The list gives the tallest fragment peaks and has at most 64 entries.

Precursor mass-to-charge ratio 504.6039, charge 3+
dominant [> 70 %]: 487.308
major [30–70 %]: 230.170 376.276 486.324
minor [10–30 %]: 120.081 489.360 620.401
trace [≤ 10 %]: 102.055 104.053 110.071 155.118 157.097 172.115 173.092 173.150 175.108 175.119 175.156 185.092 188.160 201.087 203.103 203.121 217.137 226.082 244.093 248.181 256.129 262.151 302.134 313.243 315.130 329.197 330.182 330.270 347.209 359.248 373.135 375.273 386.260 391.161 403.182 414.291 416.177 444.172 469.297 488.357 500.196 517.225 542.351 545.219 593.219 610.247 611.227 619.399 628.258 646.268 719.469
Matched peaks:
m/z 376.276: y1
m/z 489.360: y2
m/z 620.401: y3
m/z 719.469: y4
m/z 203.103: b2
m/z 403.182: b4
m/z 517.225: b5
m/z 646.268: b6
m/z 359.248: y1-NH3
m/z 185.092: b2-H2O
m/z 256.129: b3-H2O
m/z 500.196: b5-NH3
m/z 628.258: b6-H2O
m/z 175.108: a2
m/z 302.134: internal-TAE
m/z 315.130: internal-AEN
m/z 373.135: internal-ENE
m/z 391.161: internal-NEF
m/z 416.177: internal-TAEN
m/z 444.172: internal-AENE
m/z 102.055: immonium E
m/z 104.053: immonium M
m/z 120.081: immonium F
m/z 230.170: whole tag
Candidate: TTAENEFVMLK(+229.16)
Reliability: 99%
Formula: C64[13C]4H111N14[15N]O21S | Mass error: -0.4 ppm | Matched intensity: 51% | Bonds covered: 8 of 10 | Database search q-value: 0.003 | Protein match: Keratin, type II cytoskeletal 5 (KRT5, P13647) | Measured neutral mass: 1510.790 Da | Order not fixed by the main ion series: A3-E4

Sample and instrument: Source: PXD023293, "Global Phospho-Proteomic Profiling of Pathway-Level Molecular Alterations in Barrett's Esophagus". The material is from Homo sapiens. Sample details: material: esophageal biopsy; multiplexed: Barrett's esophagus, paired adjacent normal and non-Barrett's control biopsies. Proteolysis was carried out with trypsin. Spectra from Q Exactive HF-X. Note that fragments of known charge are reported as if singly charged.